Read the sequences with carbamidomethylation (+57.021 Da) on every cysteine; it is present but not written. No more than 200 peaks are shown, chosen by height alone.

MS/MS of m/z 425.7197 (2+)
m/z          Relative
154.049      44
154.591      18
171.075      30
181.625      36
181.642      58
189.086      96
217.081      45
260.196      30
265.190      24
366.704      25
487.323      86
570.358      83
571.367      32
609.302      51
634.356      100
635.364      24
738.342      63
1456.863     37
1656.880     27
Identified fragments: 260.196 -> y2+ +IK, 487.323 -> y5+ +GGL, 634.356 -> y6+ +M[Oxidation], 217.081 -> b2+ +SE, 570.358 -> y6-CH4SO+, 189.086 -> a2+, 635.364 -> y6+ 13C
Interpretation: SEM[Oxidation]GGLIK (0.90)
PTMs: oxidation on M3
Chemical formula: C35H63N9O13S
Matched intensity: 51%
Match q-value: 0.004
Source protein: S-(hydroxymethyl)glutathione dehydrogenase (SFA1, P32771)
Location: 334-341
Measured neutral mass: 849.425 Da

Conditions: Sample origin: Saccharomyces cerevisiae. Experimental condition: strain: BY4741; material: isolated vacuoles; genotype: wild type; time: stationary phase. The proteins were cleaved with trypsin. Mass spectrometer: Orbitrap Eclipse. Fragmentation method: HCD.